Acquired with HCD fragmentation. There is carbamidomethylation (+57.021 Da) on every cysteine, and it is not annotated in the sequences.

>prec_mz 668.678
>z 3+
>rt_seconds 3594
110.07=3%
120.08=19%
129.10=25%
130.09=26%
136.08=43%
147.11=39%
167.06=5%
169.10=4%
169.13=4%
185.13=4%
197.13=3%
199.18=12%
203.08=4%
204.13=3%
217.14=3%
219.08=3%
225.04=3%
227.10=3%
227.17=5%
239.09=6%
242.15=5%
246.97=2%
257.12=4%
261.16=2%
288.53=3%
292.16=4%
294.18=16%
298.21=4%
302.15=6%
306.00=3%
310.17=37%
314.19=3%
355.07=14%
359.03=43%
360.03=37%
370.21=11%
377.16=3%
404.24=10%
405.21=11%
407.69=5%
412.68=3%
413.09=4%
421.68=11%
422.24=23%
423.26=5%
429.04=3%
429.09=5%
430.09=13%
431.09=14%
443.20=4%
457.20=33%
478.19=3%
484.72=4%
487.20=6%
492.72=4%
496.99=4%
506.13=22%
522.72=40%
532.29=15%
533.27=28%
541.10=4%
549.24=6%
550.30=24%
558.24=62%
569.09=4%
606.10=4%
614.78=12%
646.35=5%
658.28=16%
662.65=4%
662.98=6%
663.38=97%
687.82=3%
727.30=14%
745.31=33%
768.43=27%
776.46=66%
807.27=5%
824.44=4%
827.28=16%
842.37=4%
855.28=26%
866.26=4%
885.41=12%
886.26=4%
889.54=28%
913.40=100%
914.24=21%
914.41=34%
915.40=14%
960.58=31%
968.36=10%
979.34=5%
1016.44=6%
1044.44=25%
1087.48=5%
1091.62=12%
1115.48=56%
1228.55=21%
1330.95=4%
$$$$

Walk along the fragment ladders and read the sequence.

The precursor at m/z 668.678 with charge 3+ has a neutral mass of 2003.012 Da.

Here is the y series, read from the C-terminus and starting from water plus a proton (19.018):
y1 147.11: +128.09 = K
y2 294.18: +147.07 = F
y3 422.24: +128.06 = Q
y4 550.30: +128.06 = Q
y5 663.38: +113.08 = L/I
y6 776.46: +113.08 = L/I
y7 889.54: +113.08 = L/I
y8 960.58: +71.04 = A
y9 1091.62: +131.04 = M
MH+ minus the last y ion: 912.40 = a stretch that the mass alone does not identify

b series from the N-terminal end, starting value H+ (1.007):
b? 658.28: +657.27 = a stretch that the mass alone does not identify
b? 745.31: +87.03 = S
b? 842.37: +97.06 = P
b? 913.40: +71.03 = A
b? 1044.44: +131.04 = M
b? 1115.48: +71.04 = A
b? 1228.55: +113.07 = L/I

Putting the steps together: [657.27]SPAMALLLQQFK. This is not a full sequence. L is written for L/I.

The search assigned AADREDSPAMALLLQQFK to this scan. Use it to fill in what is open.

AADRED accounts for the 657.27 gap (calc. 657.272).
Calculated mass 2003.015 Da; observed 2003.012 Da.

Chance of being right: 0.99
Peaks accounted for:
120.08	imm(F)
129.10	y1-18
130.09	y1-17
147.11	y1
169.10	int PA
185.13	int AL
199.18	int LL-28
203.08	int AM
227.17	int LL
242.15	int LQ
257.12	int QQ
294.18	y2
298.21	int ALL
370.21	int LQQ
405.21	y3-17
412.68	b8-18^2
421.68	b8^2
422.24	y3
457.20	b9^2
522.72	b10^2
532.29	y4-18
533.27	y4-17
549.24	b11-18^2
550.30	y4
558.24	b11^2
614.78	b12^2
646.35	y5-17
658.28	b6
663.38	y5
727.30	b7-18
745.31	b7
776.46	y6
842.37	b8
885.41	a9
889.54	y7
913.40	b9
960.58	y8
1016.44	a10
1044.44	b10
1087.48	a11
1091.62	y9
1115.48	b11
1228.55	b12